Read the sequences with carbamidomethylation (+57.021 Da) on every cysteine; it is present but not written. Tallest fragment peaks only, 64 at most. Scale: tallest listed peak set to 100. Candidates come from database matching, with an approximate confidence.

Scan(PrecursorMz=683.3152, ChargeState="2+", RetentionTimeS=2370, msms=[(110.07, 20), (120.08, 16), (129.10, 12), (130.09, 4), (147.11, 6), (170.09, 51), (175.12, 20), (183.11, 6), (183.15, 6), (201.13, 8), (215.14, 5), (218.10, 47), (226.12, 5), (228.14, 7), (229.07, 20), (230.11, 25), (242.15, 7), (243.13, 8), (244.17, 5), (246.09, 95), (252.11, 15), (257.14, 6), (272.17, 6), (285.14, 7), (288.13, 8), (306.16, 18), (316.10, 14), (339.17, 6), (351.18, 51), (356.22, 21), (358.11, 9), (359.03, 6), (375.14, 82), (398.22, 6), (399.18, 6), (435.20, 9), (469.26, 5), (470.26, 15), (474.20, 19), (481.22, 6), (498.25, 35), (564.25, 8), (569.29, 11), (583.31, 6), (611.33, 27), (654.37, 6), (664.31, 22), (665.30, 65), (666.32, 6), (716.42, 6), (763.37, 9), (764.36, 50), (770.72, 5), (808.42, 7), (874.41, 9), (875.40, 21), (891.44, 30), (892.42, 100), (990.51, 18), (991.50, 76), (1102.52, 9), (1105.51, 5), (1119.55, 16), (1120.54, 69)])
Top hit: NMEVQVTQ[Deamidated]EMR (secure, 99%)
Modifications: deamidation on Q8
Precursor error: +6.9 ppm
Share of listed intensity explained: 57%
Cleavages seen: 9 of 10
Neutral mass: 1364.616 Da
Assignments: y1 175.12 | y2 306.16 | y3 435.20 | y4 564.25 | y5 665.30 | y6 764.36 | y7 892.42 | y8 991.50 | y9 1120.54 | b2 246.09 | b3 375.14 | b4 474.20 | y7-H2O 874.41 | y7-NH3 875.40 | y9-H2O 1102.52 | b2-NH3 229.07 | b3-NH3 358.11 | a2 218.10 | int VT-H2O 183.11 | int VT 201.13 | int VQ 228.14

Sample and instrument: Sample source (organism): Homo sapiens. Enzymatic digestion was performed using trypsin. The fragmentation method was HCD.